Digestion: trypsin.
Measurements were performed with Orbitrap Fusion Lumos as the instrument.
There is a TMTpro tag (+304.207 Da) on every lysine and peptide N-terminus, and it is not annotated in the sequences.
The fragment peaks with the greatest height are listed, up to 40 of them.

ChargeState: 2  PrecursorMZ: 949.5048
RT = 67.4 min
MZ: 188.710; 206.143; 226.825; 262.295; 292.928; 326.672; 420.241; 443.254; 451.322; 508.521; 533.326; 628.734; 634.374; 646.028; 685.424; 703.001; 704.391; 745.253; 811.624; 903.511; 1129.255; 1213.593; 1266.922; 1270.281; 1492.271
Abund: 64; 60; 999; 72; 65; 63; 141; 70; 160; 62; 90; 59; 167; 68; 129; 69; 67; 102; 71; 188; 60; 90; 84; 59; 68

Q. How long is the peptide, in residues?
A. The peptide is 11 residues long.

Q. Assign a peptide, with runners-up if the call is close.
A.
- DLTFTSEDAYK (0.99)

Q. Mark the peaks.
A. 420.241 -> b1, 451.322 -> y1, 533.326 -> b2, 634.374 -> b3, 685.424 -> y3, 1213.593 -> b8